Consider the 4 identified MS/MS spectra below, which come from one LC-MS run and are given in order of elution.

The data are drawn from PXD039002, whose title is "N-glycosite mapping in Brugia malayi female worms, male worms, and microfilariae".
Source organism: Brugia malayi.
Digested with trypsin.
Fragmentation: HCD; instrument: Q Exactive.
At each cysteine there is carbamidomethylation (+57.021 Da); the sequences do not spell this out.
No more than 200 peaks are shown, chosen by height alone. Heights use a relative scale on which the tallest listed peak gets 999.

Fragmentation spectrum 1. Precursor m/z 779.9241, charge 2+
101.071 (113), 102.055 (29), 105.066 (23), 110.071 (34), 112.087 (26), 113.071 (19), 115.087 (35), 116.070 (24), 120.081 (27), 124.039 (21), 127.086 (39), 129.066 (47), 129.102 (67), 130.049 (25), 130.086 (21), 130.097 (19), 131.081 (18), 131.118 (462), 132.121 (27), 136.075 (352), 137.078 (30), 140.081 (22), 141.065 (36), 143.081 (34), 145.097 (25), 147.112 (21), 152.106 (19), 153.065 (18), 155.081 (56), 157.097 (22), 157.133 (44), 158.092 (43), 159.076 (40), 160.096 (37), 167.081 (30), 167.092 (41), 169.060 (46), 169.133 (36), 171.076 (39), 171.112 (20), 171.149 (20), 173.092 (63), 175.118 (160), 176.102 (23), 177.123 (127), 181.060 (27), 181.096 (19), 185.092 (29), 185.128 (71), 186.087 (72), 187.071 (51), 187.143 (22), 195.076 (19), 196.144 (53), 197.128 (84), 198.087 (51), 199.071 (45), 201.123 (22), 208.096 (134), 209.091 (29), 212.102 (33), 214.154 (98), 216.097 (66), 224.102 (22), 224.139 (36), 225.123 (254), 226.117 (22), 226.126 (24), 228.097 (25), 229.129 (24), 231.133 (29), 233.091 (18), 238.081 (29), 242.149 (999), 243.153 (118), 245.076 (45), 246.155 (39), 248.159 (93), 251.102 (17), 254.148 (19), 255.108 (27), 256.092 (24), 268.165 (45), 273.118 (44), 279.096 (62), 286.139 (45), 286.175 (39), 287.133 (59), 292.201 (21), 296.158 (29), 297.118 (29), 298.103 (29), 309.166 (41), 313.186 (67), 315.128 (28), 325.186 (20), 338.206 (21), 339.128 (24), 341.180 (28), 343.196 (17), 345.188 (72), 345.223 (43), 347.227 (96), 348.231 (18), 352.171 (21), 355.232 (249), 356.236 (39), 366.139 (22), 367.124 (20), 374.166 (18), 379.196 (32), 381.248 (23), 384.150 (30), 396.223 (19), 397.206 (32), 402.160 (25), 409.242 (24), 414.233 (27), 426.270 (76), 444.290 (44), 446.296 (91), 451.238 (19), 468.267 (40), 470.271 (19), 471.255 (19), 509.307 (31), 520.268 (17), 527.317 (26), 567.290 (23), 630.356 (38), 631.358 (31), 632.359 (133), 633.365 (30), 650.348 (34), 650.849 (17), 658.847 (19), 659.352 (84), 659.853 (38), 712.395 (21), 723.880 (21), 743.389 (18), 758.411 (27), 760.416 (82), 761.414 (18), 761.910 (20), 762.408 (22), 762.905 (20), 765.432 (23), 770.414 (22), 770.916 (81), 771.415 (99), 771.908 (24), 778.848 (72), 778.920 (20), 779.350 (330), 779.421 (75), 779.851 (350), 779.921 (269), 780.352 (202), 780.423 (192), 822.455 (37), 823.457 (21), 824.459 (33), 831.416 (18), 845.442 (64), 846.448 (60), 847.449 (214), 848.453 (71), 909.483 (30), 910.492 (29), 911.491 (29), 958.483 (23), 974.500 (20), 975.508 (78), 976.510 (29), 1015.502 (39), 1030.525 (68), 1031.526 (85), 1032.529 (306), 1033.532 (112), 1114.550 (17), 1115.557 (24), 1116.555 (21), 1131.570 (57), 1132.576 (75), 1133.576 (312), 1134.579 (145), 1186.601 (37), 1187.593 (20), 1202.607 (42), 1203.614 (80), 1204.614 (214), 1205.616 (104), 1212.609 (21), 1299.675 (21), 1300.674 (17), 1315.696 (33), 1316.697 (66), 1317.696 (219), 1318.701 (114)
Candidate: LQLATGQSQGEVVAR via the M+2 peak
Conf.: 0.99
Chemical formula: C65H113N21O23
Explained intensity: 53%
Precursor neutral mass: 1557.834 Da (M+2 peak)
Fragment matches: 175.12 y1 +R; 246.16 y2 +A; 345.22 y3 +V; 444.29 y4 +V; 630.36 y6 +GE; 758.41 y7 +Q; 845.44 y8 +S; 1030.53 y10 +GQ; 1131.57 y11 +T; 1202.61 y12 +A; 1315.70 y13 +L; 242.15 b2 +LQ; 355.23 b3 +L; 426.27 b4 +A; 527.32 b5 +T; 712.40 b7 +GQ; 1212.61 b12; 158.09 y1-17; 229.13 y2-17; 1114.55 y11-17; 224.14 b2-18; 225.12 b2-17; 338.21 b3-17; 409.24 b4-17; 509.31 b5-18; 909.48 b9-18; 214.15 a2; 770.41 precursor-17^2; 778.92 precursor^2; 255.11 GQS-18 internal; 268.17 LAT-18 internal; 273.12 GQS internal; 286.14 GEV internal; 286.18 LAT internal; 287.13 TGQ internal; 297.12 QGE-18 internal; 313.19 QLA internal; 315.13 QGE internal; 343.20 LATG internal; 374.17 TGQS internal; 402.16 SQGE internal; 414.23 QLAT internal; 101.07 imm. Q; 102.06 imm. E; 112.09 imm. R-17; 226.13 b2-17 M+1; 243.15 b2 M+1; 356.24 b3 M+1; 631.36 y6 M+1; 632.36 y6 M+2; 633.37 y6 M+3; 770.92 precursor-17^2 M+1; 771.42 precursor-17^2 M+2; 779.42 precursor^2 M+1; 779.92 precursor^2 M+2; 780.42 precursor^2 M+3; 846.45 y8 M+1; 847.45 y8 M+2; 848.45 y8 M+3; 910.49 b9-18 M+1; 911.49 b9-18 M+2; 1031.53 y10 M+1; 1032.53 y10 M+2; 1033.53 y10 M+3; 1115.56 y11-17 M+1; 1116.56 y11-17 M+2; 1132.58 y11 M+1; 1133.58 y11 M+2; 1134.58 y11 M+3; 1203.61 y12 M+1; 1204.61 y12 M+2; 1205.62 y12 M+3; 1316.70 y13 M+1; 1317.70 y13 M+2; 1318.70 y13 M+3

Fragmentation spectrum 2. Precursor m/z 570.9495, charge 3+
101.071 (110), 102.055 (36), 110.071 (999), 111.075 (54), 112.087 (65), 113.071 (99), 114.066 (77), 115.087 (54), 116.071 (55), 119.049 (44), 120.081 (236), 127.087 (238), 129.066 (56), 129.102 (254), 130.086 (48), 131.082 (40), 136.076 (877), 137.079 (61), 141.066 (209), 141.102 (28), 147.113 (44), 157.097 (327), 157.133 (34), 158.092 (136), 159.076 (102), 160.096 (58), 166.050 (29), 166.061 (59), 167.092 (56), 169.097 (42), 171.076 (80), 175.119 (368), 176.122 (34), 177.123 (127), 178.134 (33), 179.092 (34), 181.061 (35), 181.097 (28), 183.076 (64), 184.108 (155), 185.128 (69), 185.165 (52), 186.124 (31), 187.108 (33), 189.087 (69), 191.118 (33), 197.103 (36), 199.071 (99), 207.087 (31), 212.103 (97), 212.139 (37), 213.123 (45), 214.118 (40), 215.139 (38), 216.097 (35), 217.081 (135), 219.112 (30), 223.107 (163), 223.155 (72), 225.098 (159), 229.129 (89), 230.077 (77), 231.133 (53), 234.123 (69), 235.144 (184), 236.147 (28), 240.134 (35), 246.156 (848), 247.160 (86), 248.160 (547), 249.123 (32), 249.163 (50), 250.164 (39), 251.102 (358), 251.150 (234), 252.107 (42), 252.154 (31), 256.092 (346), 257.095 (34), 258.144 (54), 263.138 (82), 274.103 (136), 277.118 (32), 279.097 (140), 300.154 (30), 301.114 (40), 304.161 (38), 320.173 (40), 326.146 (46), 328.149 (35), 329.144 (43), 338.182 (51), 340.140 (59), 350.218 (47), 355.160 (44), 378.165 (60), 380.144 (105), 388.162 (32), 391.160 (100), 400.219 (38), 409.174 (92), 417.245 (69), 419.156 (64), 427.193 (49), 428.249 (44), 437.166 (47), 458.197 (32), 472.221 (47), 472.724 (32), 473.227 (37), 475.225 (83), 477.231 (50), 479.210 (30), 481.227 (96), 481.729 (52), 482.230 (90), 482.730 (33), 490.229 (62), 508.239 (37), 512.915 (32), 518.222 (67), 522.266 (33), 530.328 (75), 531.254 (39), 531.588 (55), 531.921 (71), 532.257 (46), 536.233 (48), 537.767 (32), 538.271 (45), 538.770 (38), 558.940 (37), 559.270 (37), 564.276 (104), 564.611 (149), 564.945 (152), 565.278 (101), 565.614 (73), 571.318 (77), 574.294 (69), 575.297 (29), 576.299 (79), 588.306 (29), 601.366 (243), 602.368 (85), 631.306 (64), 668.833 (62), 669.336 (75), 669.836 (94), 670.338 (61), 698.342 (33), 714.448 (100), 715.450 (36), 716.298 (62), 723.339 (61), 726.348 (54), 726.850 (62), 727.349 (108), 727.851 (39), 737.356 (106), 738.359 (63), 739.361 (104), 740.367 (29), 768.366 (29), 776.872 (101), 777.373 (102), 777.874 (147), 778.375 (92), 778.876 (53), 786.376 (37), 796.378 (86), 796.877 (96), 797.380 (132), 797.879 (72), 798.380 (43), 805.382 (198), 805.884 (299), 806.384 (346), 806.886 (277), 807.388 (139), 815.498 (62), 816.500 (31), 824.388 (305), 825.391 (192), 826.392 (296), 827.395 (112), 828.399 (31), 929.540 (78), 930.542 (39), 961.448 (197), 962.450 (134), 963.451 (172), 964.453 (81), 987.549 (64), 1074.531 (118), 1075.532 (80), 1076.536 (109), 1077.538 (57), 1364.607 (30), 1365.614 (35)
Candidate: VGTDYVLHSYVNDAR via the M+2 peak
Conf.: 0.99
Chemical formula: C75H113N21O25
Explained intensity: 70%
Precursor neutral mass: 1709.827 Da (M+2 peak)
Fragment matches: 175.12 y1 +R; 246.16 y2 +A; 181.10 y3^2 +D; 475.23 y4 +N; 574.29 y5 +V; 737.36 y6 +Y; 824.39 y7 +S; 961.45 y8 +H; 481.23 y8^2; 1074.53 y9 +L; 537.77 y9^2; 668.83 y11^2 +YV; 726.35 y12^2 +D; 776.87 y13^2 +T; 805.38 y14^2 +G; 157.10 b2 +VG; 258.14 b3 +T; 536.23 b5 +DY; 158.09 y1-17; 229.13 y2-17; 458.20 y4-17; 806.38 y7-18; 472.22 y8-18^2; 796.38 y14-18^2; 240.13 b3-18; 355.16 b4-18; 518.22 b5-18; 723.34 b13-18^2; 129.10 a2; 508.24 a5; 564.28 precursor-18^3; 131.08 GT-28 internal; 141.07 GT-18 internal; 159.08 GT internal; 186.12 VN-28 internal; 189.09 TD-28 internal; 197.10 HS-28 internal; 199.07 TD-18 internal; 207.09 HS-18 internal; 214.12 VN internal; 217.08 TD internal; 223.11 SY-28 internal; 223.16 LH-28 internal; 225.10 HS internal; 230.08 ND internal; 235.14 YV-28 internal; 251.10 SY internal; 251.15 LH internal; 256.09 GTD-18 internal; 263.14 YV internal; 274.10 GTD internal; 279.10 DY internal; 301.11 NDA internal; 320.17 LHS-18 internal; 329.14 VND internal; 338.18 LHS internal; 350.22 VLH internal; 378.17 DYV internal; 380.14 TDY internal; 388.16 HSY internal; 437.17 GTDY internal; 479.21 TDYV internal; 110.07 imm. H; 112.09 imm. R-17; 136.08 imm. Y; 111.08 imm. H M+1; 137.08 imm. Y M+1; 176.12 y1 M+1; 236.15 YV-28 internal M+1; 247.16 y2 M+1; 252.11 SY internal M+1; 252.15 LH internal M+1; 257.10 GTD-18 internal M+1; 472.72 y8-18^2 M+1; 473.23 y8-18^2 M+2; 481.73 y8^2 M+1; 482.23 y8^2 M+2; 482.73 y8^2 M+3; 538.27 y9^2 M+1; 538.77 y9^2 M+2; 564.61 precursor-18^3 M+1; 564.95 precursor-18^3 M+2; 565.28 precursor-18^3 M+3; 575.30 y5 M+1; 576.30 y5 M+2; 669.34 y11^2 M+1; 669.84 y11^2 M+2; 670.34 y11^2 M+3; 726.85 y12^2 M+1; 727.35 y12^2 M+2; 727.85 y12^2 M+3; 738.36 y6 M+1; 739.36 y6 M+2; 740.37 y6 M+3; 777.37 y13^2 M+1; 777.87 y13^2 M+2; 778.38 y13^2 M+3; 796.88 y14-18^2 M+1; 797.38 y14-18^2 M+2; 797.88 y14-18^2 M+3; 805.88 y14^2 M+1; 807.39 y7-18 M+1; 825.39 y7 M+1; 826.39 y7 M+2; 827.40 y7 M+3; 962.45 y8 M+1; 963.45 y8 M+2; 964.45 y8 M+3; 1075.53 y9 M+1; 1076.54 y9 M+2; 1077.54 y9 M+3

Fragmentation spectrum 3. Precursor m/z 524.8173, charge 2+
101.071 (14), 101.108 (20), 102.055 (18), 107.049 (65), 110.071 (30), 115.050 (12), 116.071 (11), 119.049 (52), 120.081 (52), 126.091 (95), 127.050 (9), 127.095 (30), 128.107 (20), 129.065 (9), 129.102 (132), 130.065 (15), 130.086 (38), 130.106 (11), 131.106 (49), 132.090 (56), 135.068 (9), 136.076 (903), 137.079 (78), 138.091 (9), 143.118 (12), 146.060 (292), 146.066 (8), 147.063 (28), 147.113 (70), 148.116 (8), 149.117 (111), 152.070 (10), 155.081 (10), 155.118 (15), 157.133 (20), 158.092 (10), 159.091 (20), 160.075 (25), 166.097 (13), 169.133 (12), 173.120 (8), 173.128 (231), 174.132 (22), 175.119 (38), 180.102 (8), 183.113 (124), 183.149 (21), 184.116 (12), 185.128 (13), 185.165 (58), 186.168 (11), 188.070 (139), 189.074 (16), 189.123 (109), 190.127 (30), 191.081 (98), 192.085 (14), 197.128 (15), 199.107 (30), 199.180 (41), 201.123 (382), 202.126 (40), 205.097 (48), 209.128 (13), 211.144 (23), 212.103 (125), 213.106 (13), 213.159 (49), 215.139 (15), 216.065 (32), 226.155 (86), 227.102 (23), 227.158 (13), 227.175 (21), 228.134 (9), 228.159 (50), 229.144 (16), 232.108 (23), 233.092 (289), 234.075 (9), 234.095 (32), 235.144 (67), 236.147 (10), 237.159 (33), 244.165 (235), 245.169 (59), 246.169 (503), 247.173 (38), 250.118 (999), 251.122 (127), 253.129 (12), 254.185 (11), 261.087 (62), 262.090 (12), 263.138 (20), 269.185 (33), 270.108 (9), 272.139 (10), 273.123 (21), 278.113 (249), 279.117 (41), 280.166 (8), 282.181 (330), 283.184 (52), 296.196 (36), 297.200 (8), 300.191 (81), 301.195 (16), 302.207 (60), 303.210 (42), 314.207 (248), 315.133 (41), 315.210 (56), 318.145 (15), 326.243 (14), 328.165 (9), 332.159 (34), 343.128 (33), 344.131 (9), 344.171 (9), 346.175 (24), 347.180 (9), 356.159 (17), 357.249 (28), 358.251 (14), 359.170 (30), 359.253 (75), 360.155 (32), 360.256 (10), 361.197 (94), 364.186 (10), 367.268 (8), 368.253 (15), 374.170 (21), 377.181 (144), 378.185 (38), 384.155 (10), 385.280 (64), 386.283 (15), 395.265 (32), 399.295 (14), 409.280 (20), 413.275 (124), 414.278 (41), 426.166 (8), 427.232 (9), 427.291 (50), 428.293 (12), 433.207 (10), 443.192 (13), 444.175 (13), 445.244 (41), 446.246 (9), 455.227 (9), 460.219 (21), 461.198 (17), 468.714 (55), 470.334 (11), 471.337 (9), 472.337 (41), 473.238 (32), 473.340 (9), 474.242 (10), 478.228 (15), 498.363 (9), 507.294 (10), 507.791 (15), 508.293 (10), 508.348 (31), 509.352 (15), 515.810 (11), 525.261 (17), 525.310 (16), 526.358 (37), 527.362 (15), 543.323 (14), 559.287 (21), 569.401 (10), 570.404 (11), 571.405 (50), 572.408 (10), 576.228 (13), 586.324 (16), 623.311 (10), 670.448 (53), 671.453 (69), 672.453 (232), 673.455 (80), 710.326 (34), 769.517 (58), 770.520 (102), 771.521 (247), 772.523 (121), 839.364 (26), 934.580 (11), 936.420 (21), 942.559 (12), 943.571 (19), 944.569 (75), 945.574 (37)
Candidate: NYVTVIIPK via the M+2 peak
Conf.: 0.85
Chemical formula: C50H83N11O13
Explained intensity: 50%
Precursor neutral mass: 1047.620 Da (M+2 peak)
Fragment matches: 147.11 y1 +K; 244.17 y2 +P; 357.25 y3 +I; 470.33 y4 +I; 569.40 y5 +V; 670.45 y6 +T; 769.52 y7 +V; 278.11 b2 +NY; 377.18 b3 +V; 478.23 b4 +T; 129.10 y1-18; 130.09 y1-17; 226.16 y2-18; 261.09 b2-17; 359.17 b3-18; 360.16 b3-17; 460.22 b4-18; 461.20 b4-17; 559.29 b5-18; 250.12 a2; 282.18 VTV-18 internal; 296.20 TVI-18 internal; 300.19 VTV internal; 314.21 TVI internal; 326.24 VII internal; 346.18 YVT-18 internal; 364.19 YVT internal; 413.28 VTVI internal; 427.29 TVII internal; 101.11 imm. K; 136.08 imm. Y; 130.11 y1-18 M+1; 137.08 imm. Y M+1; 148.12 y1 M+1; 227.16 y2-18 M+1; 245.17 y2 M+1; 251.12 a2 M+1; 262.09 b2-17 M+1; 279.12 b2 M+1; 283.18 VTV-18 internal M+1; 297.20 TVI-18 internal M+1; 301.20 VTV internal M+1; 315.21 TVI internal M+1; 347.18 YVT-18 internal M+1; 358.25 y3 M+1; 378.19 b3 M+1; 414.28 VTVI internal M+1; 428.29 TVII internal M+1; 570.40 y5 M+1; 571.41 y5 M+2; 572.41 y5 M+3; 671.45 y6 M+1; 672.45 y6 M+2; 673.46 y6 M+3; 770.52 y7 M+1; 771.52 y7 M+2; 772.52 y7 M+3

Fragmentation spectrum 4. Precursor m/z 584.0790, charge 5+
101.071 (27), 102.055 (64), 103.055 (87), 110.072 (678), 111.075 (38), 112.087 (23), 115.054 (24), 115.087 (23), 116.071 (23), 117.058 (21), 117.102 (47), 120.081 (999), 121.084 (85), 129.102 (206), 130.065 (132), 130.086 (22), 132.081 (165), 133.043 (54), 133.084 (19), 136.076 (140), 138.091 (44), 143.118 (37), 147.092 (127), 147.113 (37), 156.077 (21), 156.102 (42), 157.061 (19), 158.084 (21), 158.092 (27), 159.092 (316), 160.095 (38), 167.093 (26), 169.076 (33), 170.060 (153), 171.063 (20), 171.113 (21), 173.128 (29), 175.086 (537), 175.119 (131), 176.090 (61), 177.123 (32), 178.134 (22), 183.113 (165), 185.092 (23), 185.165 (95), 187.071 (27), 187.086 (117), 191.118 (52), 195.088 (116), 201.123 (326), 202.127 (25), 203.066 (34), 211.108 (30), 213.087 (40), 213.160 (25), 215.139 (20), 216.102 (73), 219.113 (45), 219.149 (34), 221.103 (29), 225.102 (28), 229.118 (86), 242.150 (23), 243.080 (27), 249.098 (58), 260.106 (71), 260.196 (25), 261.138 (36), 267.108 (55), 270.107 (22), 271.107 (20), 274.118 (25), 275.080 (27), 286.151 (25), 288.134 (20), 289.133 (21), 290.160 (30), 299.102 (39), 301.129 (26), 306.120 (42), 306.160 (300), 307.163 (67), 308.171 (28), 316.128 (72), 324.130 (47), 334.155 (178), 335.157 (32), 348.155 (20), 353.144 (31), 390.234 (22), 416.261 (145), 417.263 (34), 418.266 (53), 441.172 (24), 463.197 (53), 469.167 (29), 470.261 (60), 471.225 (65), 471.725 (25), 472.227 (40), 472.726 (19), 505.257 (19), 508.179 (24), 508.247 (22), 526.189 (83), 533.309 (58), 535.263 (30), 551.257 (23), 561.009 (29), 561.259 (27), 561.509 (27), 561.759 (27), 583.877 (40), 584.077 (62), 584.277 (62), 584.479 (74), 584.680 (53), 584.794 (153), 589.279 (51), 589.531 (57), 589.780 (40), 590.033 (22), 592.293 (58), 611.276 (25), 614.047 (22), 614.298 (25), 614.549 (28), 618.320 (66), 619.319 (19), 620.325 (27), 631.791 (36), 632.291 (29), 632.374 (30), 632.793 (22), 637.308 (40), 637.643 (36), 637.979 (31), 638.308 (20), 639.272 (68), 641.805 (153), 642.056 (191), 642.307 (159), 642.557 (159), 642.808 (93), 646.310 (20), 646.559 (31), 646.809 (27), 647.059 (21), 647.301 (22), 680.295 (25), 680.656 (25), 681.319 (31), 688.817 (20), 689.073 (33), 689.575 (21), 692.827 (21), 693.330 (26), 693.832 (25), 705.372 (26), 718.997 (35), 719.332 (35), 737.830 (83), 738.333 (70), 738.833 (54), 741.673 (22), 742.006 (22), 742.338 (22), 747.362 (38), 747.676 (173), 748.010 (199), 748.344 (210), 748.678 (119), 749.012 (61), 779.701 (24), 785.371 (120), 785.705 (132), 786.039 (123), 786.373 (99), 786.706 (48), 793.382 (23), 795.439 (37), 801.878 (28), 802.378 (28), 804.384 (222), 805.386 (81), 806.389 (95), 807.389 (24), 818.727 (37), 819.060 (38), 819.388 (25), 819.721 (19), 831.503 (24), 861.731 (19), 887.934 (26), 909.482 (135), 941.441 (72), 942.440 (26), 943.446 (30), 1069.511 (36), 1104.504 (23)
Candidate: FWEVISDEHGIKPDGTYHGESDLQR via the M+1 peak
Conf.: 0.99
Chemical formula: C129H187N35O43
Explained intensity: 56%
Precursor neutral mass: 2915.359 Da (M+1 peak)
Fragment matches: 175.12 y1 +R; 416.26 y3 +LQ; 618.32 y5 +SD; 747.36 y6 +E; 804.38 y7 +G; 941.44 y8 +H; 471.23 y8^2; 1104.50 y9 +Y; 631.79 y11^2 +GT; 737.83 y13^2 +PD; 801.88 y14^2 +K; 637.31 y17^3 +HGI; 747.68 y20^3 +SDE; 785.37 y21^3 +I; 334.16 b2 +FW; 463.20 b3 +E; 158.09 y1-17; 286.15 y2-17; 680.30 y12-18^2; 306.16 a2; 583.88 precursor^5; 143.12 GI-28 internal; 167.09 HG-28 internal; 171.11 GI internal; 173.13 IS-28 internal; 183.11 IS-18 internal; 185.09 PD-28 internal; 185.17 VI-28 internal; 187.07 GE internal; 195.09 HG internal; 201.12 IS internal; 203.07 SD internal; 211.11 EV-18 internal; 213.09 PD internal; 213.16 VI internal; 229.12 EV internal; 242.15 LQ internal; 249.10 EH-18 internal; 267.11 EH internal; 270.11 PDG internal; 288.13 WE-28 internal; 301.13 YH internal; 306.12 EHG-18 internal; 308.17 HGI internal; 316.13 WE internal; 324.13 EHG internal; 469.17 SDEH internal; 101.07 imm. Q; 102.06 imm. E; 110.07 imm. H; 112.09 imm. R-17; 120.08 imm. F; 136.08 imm. Y; 159.09 imm. W; 111.08 imm. H M+1; 121.08 imm. F M+1; 160.10 imm. W M+1; 202.13 IS internal M+1; 307.16 a2 M+1; 335.16 b2 M+1; 417.26 y3 M+1; 471.73 y8^2 M+1; 584.08 precursor^5 M+1; 584.28 precursor^5 M+2; 584.48 precursor^5 M+3; 619.32 y5 M+1; 632.29 y11^2 M+1; 632.79 y11^2 M+2; 637.64 y17^3 M+1; 637.98 y17^3 M+2; 638.31 y17^3 M+3; 738.33 y13^2 M+1; 738.83 y13^2 M+2; 748.01 y20^3 M+1; 748.34 y20^3 M+2; 748.68 y20^3 M+3; 785.71 y21^3 M+1; 786.04 y21^3 M+2; 786.37 y21^3 M+3; 802.38 y14^2 M+1; 805.39 y7 M+1; 942.44 y8 M+1; 943.45 y8 M+2